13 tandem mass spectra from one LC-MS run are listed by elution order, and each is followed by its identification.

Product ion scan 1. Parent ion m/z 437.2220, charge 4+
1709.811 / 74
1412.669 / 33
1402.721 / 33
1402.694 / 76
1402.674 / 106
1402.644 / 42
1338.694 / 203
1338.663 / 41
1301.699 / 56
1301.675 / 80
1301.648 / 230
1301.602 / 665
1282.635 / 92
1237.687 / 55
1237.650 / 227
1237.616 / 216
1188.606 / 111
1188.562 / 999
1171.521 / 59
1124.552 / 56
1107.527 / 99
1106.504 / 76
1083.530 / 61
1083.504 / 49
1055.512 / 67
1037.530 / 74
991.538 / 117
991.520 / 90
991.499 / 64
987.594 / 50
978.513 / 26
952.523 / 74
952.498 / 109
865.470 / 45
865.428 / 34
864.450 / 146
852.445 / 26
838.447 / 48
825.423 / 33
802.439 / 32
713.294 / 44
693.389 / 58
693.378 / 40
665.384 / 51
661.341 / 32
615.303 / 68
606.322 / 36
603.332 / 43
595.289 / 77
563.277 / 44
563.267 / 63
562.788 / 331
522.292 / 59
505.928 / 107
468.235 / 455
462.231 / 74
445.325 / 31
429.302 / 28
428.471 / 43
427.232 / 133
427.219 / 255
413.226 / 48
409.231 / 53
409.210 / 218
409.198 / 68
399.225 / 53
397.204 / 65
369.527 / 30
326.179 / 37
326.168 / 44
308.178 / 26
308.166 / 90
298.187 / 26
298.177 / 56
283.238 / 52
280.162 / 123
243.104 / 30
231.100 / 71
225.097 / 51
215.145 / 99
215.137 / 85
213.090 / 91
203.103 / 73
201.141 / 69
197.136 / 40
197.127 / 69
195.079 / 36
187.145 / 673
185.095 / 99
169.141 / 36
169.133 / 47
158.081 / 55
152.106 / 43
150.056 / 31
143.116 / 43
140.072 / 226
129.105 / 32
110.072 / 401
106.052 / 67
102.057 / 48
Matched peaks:
y1	106.052
y2	203.103
b2	213.090
b11	1037.530
b12	1124.552
b12 2+	562.788
y15-NH3	1402.694
b2-H2O	195.079
b7-H2O	595.289
b12-NH3	1107.527
b14-NH3	1301.602
a2	185.095
Ranked matches:
- DPGGKGTPRNGSPPPGAPS, good, 85%
- other, speculative, 15%
Modifications: none

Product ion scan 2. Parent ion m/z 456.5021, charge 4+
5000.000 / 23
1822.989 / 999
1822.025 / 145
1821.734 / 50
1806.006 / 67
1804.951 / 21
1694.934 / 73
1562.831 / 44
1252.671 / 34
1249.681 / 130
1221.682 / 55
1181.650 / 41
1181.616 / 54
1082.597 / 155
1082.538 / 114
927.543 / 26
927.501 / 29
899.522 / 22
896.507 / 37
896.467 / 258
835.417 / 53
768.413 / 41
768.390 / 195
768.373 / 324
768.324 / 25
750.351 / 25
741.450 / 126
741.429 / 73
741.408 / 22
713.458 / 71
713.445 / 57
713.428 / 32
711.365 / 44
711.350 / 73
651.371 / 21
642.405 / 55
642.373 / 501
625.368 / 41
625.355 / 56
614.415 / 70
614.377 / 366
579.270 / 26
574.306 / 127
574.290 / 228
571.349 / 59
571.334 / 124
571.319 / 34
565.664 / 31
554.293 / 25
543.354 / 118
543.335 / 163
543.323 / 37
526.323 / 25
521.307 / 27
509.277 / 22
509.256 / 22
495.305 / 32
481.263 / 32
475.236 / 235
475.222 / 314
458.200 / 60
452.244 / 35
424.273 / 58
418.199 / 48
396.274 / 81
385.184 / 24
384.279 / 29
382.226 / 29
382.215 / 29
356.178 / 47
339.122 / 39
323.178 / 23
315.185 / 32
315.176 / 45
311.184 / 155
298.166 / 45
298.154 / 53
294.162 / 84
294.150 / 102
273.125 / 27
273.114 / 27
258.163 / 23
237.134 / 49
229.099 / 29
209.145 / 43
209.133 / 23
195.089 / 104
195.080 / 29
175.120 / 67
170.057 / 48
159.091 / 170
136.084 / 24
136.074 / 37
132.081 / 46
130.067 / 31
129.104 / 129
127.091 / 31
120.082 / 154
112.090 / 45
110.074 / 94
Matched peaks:
y1	175.120
y3	418.199
y4	475.222
y5	574.290
y6	711.350
y6 2+	356.178
y7	768.373
y8	896.467
y9	1082.538
y10	1181.616
y11	1252.671
b3	311.184
b4	424.273
b5	571.334
b6	642.373
b7	741.450
b8	927.501
b11	1249.681
b11 2+	625.355
y2-NH3	273.114
y4-NH3	458.200
y7-H2O	750.351
b3-NH3	294.162
b5-NH3	554.293
a2	127.091
a4	396.274
a5	543.335
a6	614.377
a7	713.445
a8	899.522
a11	1221.682
prec-NH3 4+	452.244
prec	1822.989
internal GH	195.089
internal HV	237.134
internal GHV	294.150
internal WK	315.185
internal KGH	323.178
internal WKGH	509.256
imm. H	110.074
imm. F	120.082
imm. W	159.091
Ranked matches:
- GPRIFAVWKGHVGQDR, firm, 99%
Modifications: none

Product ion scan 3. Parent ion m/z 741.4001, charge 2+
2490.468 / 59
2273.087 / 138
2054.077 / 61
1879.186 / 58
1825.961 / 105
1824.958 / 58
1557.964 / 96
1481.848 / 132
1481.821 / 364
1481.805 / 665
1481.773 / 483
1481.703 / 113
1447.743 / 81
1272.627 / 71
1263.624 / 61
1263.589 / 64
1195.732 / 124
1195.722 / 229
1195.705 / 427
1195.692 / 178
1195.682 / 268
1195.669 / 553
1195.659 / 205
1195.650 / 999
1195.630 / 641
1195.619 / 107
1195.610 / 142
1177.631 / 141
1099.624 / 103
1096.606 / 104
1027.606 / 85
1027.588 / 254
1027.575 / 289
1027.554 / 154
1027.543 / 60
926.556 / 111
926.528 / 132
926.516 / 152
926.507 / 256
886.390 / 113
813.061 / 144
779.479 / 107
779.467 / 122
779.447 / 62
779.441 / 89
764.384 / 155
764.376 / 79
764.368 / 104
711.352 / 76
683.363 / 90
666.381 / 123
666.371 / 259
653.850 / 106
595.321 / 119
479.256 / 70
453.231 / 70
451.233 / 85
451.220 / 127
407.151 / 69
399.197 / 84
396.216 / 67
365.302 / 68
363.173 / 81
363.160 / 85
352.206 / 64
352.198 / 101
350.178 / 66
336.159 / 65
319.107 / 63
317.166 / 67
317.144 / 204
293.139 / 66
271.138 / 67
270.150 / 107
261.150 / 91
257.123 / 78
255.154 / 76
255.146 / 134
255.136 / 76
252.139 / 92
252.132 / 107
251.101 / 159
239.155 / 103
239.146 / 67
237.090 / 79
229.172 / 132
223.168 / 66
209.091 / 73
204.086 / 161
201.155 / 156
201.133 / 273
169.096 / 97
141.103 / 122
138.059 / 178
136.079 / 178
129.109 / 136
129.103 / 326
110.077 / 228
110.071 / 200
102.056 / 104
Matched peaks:
y2	255.146
y3	352.198
y5	595.321
y6	666.371
y7	779.447
y8	926.516
y9	1027.575
y11	1195.659
y11-H2O	1177.631
y12-NH3 2+	653.850
prec	1481.773
imm. H	110.071
Ranked matches:
- SAQPATFLARSPHV, good, 90%
Modifications: none

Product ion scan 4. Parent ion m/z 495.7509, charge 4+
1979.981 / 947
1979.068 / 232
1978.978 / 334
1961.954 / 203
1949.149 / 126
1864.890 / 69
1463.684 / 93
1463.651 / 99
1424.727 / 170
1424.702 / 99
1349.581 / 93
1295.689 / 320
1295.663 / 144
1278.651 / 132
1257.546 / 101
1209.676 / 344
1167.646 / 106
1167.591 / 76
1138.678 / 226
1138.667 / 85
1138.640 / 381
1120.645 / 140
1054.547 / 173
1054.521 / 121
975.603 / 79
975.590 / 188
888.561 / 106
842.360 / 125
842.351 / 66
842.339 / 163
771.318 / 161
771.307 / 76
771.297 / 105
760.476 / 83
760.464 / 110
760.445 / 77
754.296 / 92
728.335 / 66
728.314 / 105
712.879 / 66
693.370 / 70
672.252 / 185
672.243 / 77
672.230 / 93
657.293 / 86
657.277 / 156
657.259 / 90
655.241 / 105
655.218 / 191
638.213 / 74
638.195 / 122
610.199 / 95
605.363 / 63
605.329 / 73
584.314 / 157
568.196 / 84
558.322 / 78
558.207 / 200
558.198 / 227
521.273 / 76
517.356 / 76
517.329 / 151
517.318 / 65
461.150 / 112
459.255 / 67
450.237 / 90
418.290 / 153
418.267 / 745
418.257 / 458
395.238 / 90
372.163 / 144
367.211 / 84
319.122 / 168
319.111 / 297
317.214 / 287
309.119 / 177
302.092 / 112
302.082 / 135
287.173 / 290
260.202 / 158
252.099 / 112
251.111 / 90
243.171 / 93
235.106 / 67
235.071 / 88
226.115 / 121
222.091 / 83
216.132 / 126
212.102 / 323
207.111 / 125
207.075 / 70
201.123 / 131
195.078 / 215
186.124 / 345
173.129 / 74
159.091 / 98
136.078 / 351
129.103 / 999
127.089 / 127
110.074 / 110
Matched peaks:
y3	372.163
y8	1054.547
y9	1167.646
y9 2+	584.314
y10	1295.689
y11	1424.727
y11 2+	712.879
b3	226.115
b11	1167.591
b12-H2O	1278.651
a2	127.089
prec	1979.981
imm. H	110.074
imm. W	159.091
Ranked matches:
- GPAGSWEQLIQERRSHE, good, 90%
Modifications: none

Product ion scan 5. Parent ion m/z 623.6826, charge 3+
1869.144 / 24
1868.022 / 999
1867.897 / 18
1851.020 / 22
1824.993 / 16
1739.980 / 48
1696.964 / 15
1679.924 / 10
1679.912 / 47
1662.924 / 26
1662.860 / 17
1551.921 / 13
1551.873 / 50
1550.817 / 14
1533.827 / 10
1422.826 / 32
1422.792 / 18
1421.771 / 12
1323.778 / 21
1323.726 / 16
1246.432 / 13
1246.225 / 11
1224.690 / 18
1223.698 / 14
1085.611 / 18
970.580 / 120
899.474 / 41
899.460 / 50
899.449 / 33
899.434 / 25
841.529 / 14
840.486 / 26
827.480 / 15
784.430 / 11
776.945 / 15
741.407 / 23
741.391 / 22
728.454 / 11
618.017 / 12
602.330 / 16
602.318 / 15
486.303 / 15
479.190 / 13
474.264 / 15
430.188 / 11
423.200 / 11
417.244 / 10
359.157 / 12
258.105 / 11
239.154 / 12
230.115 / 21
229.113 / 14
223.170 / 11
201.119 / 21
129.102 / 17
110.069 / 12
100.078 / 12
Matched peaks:
y3	417.244
y4	474.264
y5	602.330
y8	970.580
y9	1085.611
y14	1696.964
y15 2+	899.474
b4	430.188
b7	784.430
b8	899.460
y6-NH3	741.407
y7-NH3	840.486
y10-H2O	1223.698
y10-NH3	1224.690
y11-NH3	1323.726
y12-NH3	1422.826
y13-NH3	1551.873
y14-NH3	1679.924
prec-NH3 3+	618.017
internal TQE	359.157
Ranked matches:
- ATQEVVRDLVRQGRLE, firm, 99%
Modifications: none

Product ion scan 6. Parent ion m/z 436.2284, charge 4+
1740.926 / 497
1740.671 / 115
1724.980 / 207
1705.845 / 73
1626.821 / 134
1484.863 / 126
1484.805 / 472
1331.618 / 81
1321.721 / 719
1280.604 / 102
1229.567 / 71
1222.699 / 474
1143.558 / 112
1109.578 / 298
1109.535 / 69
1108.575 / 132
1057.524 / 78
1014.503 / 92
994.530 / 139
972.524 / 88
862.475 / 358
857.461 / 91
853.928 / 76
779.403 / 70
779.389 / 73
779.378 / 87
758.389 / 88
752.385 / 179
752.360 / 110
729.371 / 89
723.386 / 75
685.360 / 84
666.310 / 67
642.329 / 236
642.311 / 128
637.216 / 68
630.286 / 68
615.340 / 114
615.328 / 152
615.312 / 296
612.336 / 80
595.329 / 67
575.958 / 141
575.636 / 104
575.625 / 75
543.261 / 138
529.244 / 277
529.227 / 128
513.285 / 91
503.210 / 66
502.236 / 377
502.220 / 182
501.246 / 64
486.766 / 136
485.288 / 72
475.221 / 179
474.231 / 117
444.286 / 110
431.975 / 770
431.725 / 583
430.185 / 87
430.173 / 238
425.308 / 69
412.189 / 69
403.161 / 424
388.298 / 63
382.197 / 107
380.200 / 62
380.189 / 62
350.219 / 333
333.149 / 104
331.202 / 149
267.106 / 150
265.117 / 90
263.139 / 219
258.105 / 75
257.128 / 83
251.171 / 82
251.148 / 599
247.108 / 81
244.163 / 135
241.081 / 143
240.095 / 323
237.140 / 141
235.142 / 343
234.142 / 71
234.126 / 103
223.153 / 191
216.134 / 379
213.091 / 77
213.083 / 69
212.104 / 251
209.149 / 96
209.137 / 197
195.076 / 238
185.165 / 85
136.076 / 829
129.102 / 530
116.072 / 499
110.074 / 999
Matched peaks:
y1	116.072
y2	244.163
y3	331.202
y4	444.286
y8	972.524
y8 2+	486.766
y9	1109.578
y10	1222.699
y11	1321.721
y12	1484.805
b2	258.105
b13	1626.821
b2-H2O	240.095
b2-NH3	241.081
b3-H2O	403.161
b4-H2O	502.236
b4-NH3	503.210
b5-H2O	615.312
b6-H2O	752.385
b8-H2O	1014.503
b9-H2O	1143.558
b10-H2O	1280.604
prec-H2O 4+	431.725
prec-NH3 4+	431.975
internal SK	216.134
internal LH-CO	223.153
internal YV-CO	235.142
internal HV	237.140
internal LH	251.148
internal YV	263.139
internal VLH	350.219
internal EHL	380.200
internal YEH	430.173
internal YVLH	513.285
internal HVYE	529.244
internal YEHL	543.261
imm. H	110.074
imm. Y	136.076
Ranked matches:
- QEYVLHVYEHLSKP, firm, 99%
Modifications: none

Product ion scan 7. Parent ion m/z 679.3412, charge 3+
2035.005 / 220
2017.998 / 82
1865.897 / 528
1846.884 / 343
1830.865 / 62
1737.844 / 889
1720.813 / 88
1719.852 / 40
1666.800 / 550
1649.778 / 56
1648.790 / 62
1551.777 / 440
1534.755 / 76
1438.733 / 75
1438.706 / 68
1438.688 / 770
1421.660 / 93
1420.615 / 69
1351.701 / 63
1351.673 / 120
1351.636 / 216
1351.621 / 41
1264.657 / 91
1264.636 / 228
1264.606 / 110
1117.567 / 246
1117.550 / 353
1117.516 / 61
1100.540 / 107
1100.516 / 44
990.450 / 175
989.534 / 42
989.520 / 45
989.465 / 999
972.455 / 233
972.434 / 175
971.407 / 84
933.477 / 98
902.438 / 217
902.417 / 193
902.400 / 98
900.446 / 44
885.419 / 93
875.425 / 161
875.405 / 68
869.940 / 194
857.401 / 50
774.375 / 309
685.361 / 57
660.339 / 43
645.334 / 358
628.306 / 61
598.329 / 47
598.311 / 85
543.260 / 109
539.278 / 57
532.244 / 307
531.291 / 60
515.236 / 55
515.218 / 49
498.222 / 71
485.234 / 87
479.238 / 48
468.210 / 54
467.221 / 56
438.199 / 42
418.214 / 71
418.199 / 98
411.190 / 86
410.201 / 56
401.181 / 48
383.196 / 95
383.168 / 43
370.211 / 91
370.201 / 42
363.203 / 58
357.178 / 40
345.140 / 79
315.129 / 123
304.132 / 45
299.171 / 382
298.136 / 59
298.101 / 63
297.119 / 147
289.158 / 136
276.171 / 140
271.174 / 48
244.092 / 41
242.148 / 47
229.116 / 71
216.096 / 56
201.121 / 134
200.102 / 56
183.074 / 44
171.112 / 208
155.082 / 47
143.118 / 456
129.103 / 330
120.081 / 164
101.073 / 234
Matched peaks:
y2	289.158
y3	418.199
y4	532.244
y5	645.334
y6	774.375
y7	902.438
y8	989.465
y9	1117.567
y10	1264.636
y11	1351.673
y12	1438.688
y13	1551.777
y14	1666.800
y15	1737.844
y16	1865.897
y16 2+	933.477
y17 3+	660.339
b2	171.112
b3	299.171
b4	370.211
b5	485.234
b6	598.311
b7	685.361
y3-NH3	401.181
y4-NH3	515.218
y5-NH3	628.306
y7-NH3	885.419
y8-NH3	972.434
y9-NH3	1100.540
y12-NH3	1421.660
y13-NH3	1534.755
y14-H2O	1648.790
y14-NH3	1649.778
y15-H2O	1719.852
y15-NH3	1720.813
b5-H2O	467.221
b5-NH3	468.210
b9-NH3	902.417
b11-NH3	1117.550
a2	143.118
a3	271.174
internal QA	200.102
internal LS	201.121
internal SQ	216.096
internal DL	229.116
internal LQ	242.148
internal NE	244.092
internal FK	276.171
internal QAD	315.129
internal SQE	345.140
internal ELN	357.178
internal SFK	363.203
imm. Q	101.073
imm. F	120.081
Ranked matches:
- GLQADLSSFKSQELNERN, firm, 99%
Modifications: none

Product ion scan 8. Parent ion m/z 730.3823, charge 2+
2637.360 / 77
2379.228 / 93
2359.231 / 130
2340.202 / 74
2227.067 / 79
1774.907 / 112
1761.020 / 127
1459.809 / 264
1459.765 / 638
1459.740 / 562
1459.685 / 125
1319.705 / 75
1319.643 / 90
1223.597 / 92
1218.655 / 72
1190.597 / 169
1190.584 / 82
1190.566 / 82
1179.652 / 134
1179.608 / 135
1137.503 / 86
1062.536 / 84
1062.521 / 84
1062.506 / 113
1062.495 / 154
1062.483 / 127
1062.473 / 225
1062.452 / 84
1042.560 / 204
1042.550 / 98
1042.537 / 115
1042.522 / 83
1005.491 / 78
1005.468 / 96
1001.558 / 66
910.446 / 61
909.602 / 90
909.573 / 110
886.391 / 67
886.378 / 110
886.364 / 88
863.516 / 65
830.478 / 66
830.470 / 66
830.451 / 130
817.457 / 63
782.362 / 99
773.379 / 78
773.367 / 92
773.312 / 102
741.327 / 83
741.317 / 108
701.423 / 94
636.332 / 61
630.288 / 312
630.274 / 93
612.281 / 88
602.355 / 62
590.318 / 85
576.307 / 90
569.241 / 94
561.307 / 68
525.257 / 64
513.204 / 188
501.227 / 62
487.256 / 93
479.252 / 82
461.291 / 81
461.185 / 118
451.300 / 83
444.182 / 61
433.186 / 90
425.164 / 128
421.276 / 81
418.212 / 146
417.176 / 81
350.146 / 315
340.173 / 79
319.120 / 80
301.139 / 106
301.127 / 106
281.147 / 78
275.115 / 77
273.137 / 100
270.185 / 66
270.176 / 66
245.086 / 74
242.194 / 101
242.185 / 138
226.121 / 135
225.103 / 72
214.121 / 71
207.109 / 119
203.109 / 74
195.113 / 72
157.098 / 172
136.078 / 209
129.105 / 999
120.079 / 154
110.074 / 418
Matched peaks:
y2	281.147
y3	418.212
y5	630.288
y8	1005.468
y9	1062.495
y10	1190.584
b2	157.098
b3	270.185
b6	602.355
b7	701.423
b8	830.478
b10	1042.560
b11	1179.608
b11 2+	590.318
y5-H2O	612.281
y6-H2O	741.317
a2	129.105
a3	242.185
prec	1459.765
internal PDH	350.146
internal PDHY	513.204
imm. H	110.074
imm. F	120.079
imm. Y	136.078
Ranked matches:
- GVIKGFVEPDHYV, firm, 99%
Modifications: none

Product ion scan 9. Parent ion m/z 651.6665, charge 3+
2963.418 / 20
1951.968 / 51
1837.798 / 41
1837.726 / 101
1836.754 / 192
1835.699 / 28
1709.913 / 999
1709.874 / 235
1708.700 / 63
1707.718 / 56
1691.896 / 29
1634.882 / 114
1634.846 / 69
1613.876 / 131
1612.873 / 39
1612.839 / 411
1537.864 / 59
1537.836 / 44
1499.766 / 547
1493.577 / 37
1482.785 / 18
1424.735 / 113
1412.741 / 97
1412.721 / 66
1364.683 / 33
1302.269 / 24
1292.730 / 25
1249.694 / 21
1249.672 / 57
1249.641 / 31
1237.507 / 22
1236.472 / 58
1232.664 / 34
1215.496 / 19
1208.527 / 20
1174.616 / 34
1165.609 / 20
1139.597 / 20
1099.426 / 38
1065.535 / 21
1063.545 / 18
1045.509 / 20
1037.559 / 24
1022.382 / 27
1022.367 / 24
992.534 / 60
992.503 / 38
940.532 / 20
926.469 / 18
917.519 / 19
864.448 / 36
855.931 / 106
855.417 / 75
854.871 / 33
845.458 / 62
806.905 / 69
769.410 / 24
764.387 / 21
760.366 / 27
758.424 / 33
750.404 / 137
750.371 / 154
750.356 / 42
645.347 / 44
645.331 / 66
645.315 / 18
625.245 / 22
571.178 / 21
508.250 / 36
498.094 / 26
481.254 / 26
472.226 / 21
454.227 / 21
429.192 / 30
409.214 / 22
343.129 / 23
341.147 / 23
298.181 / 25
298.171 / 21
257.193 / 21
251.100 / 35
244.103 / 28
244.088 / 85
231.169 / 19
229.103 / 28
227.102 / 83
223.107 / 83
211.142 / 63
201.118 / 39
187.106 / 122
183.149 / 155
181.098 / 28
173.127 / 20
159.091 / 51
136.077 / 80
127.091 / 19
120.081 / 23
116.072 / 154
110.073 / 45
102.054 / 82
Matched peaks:
y6	645.331
y7	758.424
y8	845.458
y9	992.503
y11	1249.672
y12	1412.721
y13	1499.766
y13 2+	750.371
y14	1612.839
y14 2+	806.905
y15	1709.913
b3	244.088
b4	341.147
b5	454.227
b9 2+	481.254
y11-NH3	1232.664
y13-NH3	1482.785
y15-H2O	1691.896
b9-H2O 2+	472.226
internal PL-CO	183.149
internal PL	211.142
internal SY-CO	223.107
internal EP	227.102
internal SY	251.100
internal PLS	298.171
internal SYTR	508.250
imm. E	102.054
imm. F	120.081
imm. Y	136.077
Ranked matches:
- GGEPLSYTRFSLARQVDG, firm, 99%
Modifications: none

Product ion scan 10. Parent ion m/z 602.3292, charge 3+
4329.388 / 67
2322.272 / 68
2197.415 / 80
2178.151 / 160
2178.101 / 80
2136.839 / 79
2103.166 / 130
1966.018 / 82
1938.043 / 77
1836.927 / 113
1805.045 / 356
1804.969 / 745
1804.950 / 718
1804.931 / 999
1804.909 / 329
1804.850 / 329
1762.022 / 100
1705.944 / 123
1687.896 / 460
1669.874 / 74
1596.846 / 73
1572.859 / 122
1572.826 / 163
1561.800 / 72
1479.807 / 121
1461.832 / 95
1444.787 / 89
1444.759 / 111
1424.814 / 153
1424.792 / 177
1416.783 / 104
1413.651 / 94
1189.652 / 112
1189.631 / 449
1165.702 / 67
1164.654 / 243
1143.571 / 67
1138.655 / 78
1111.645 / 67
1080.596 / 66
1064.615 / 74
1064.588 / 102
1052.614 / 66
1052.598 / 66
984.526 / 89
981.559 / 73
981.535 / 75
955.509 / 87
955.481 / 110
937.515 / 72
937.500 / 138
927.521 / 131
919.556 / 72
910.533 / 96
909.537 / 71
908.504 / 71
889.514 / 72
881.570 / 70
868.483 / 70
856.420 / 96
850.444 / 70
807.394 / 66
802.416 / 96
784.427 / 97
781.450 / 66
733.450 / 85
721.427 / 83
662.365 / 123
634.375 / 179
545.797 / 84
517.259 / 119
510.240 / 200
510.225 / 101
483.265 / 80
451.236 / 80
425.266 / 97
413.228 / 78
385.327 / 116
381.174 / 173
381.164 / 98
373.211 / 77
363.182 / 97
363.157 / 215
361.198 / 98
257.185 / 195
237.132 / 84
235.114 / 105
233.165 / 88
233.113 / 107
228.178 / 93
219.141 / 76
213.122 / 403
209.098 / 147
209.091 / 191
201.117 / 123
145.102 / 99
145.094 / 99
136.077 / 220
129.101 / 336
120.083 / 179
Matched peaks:
y2	233.113
y3	361.198
y9	937.515
y11	1164.654
y13	1424.792
y15	1596.846
b2	209.091
b4	381.174
b8	868.483
b9	955.509
b11	1189.631
b14	1444.759
b15	1572.859
b16	1687.896
b4-H2O	363.157
b5-H2O	510.240
b8-H2O	850.444
b9-H2O	937.500
b16-H2O	1669.874
a14	1416.783
prec	1804.969
imm. F	120.083
Ranked matches:
- (-17.03)-QPATFLARSPHVGVKDV, firm, 99%
Modifications: cyclisation to pyroglutamate on the N-terminus

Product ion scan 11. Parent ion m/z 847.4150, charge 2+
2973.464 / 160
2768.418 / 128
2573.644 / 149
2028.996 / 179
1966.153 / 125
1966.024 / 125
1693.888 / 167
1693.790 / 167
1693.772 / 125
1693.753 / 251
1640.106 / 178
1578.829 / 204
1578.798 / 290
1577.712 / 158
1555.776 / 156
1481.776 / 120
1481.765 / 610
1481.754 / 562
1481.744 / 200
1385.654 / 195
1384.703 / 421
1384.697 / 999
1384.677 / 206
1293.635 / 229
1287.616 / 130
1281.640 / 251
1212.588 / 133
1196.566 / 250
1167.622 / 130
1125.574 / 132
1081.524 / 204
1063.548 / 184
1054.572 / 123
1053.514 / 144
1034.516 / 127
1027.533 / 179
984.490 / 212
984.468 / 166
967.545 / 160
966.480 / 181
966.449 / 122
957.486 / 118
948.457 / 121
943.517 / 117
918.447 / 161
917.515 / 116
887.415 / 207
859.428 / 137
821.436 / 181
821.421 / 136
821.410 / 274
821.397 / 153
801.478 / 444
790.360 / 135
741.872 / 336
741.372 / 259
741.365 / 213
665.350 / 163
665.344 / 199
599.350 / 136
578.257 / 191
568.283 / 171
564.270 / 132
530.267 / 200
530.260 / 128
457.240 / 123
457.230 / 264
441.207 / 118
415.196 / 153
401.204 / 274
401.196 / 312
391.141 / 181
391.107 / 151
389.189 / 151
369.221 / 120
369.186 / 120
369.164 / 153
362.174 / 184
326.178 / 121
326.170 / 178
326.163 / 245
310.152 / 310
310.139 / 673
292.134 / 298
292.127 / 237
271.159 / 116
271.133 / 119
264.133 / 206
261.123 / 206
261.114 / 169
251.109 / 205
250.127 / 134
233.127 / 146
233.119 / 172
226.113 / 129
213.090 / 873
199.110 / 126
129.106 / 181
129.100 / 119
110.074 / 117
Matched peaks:
y4	401.204
y5	564.270
y9	1027.533
y11	1287.616
y12	1384.677
y13	1481.744
y13 2+	741.372
y14	1578.798
b2	213.090
b3	310.139
b11	1293.635
b3-H2O	292.127
b4-H2O	389.189
b8-H2O	821.397
b9-H2O	984.468
internal PDI	326.170
internal PYT	362.174
internal PPYTA	530.267
y13 2+ isotope	741.872
Ranked matches:
- DPPPPYTAYKYPDIG, firm, 99%
Modifications: none

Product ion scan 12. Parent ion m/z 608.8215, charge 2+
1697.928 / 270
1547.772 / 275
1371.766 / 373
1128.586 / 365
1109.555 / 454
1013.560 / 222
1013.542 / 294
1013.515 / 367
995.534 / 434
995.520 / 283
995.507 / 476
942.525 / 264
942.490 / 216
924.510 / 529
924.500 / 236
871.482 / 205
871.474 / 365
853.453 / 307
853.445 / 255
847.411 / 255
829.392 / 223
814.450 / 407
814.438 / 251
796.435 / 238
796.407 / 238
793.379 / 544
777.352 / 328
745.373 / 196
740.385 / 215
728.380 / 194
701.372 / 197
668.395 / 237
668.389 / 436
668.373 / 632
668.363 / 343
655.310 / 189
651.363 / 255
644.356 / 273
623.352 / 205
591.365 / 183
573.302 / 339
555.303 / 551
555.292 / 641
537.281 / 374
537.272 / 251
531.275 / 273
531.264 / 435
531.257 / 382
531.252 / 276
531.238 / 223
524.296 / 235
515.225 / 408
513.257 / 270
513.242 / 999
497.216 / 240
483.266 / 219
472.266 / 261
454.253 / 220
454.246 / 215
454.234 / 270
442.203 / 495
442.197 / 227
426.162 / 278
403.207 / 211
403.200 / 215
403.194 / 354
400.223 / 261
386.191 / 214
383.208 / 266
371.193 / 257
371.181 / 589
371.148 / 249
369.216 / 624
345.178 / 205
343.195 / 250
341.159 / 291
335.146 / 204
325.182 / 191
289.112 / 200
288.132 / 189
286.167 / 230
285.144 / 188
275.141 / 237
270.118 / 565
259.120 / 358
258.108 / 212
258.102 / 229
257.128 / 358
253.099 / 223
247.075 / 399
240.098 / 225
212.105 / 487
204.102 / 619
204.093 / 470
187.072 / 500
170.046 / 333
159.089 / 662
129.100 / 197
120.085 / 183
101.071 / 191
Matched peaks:
y2	204.102
y3	275.141
y5	403.194
y6	531.252
y7	644.356
y8	745.373
b3	286.167
b4	472.266
b5	573.302
b7	814.450
b8	871.474
b9	942.490
b10	1013.542
y2-NH3	187.072
y3-H2O	257.128
y3-NH3	258.108
y8-NH3	728.380
b4-H2O	454.246
b5-H2O	555.292
b6-H2O	668.373
b7-H2O	796.435
b8-H2O	853.453
b9-H2O	924.500
b10-H2O	995.534
b11-H2O	1109.555
internal TIQ-H2O	325.182
internal TIQ	343.195
internal TIQG	400.223
imm. Q	101.071
imm. W	159.089
Ranked matches:
- LATWTIQGAANA, firm, 99%
Modifications: none

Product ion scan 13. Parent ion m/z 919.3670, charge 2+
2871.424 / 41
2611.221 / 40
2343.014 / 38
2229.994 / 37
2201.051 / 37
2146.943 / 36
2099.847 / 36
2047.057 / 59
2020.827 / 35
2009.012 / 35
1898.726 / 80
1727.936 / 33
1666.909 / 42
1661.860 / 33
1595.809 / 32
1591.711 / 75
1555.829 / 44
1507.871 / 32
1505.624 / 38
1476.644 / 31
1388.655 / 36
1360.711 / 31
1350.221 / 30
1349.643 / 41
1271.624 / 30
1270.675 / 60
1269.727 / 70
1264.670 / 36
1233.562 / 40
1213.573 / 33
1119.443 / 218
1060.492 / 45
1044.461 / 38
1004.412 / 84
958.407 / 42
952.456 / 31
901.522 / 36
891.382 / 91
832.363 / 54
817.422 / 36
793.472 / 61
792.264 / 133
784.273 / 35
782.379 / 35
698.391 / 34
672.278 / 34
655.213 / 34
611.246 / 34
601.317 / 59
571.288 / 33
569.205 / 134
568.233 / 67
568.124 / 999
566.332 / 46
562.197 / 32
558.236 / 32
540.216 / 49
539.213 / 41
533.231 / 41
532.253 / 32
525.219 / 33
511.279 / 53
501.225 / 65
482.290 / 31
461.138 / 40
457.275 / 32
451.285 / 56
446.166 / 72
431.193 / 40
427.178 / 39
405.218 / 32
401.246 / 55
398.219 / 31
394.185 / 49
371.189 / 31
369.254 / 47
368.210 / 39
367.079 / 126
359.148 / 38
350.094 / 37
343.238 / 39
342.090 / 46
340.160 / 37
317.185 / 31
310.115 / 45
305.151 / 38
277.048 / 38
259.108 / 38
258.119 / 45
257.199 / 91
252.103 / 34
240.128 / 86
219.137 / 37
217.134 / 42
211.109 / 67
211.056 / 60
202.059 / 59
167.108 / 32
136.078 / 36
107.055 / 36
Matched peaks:
b3	310.115
b5	562.197
b7	792.264
b8 2+	446.166
b9	1004.412
b10	1119.443
b12-H2O 2+	672.278
Ranked matches:
- HDGHDDDVIDIEDDLD, good, 90%
Modifications: none

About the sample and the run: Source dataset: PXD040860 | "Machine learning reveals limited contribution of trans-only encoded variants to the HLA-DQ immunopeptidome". This one is from Homo sapiens. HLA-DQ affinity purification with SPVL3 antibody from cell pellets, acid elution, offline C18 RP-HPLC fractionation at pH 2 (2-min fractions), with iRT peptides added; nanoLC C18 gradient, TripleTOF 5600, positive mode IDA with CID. Sample details: run type: fraction series; strain: IHW09100; material: HLA-homozygous B lymphoblastoid cells; medium: RPMI with 15% fetal bovine serum and sodium pyruvate; extract: HLA-DQ-bound peptides (SPVL3 antibody affinity eluate); fraction: RP-HPLC fraction 21. The workflow contained no protease digestion step. Mass spectrometer used: TripleTOF 5600.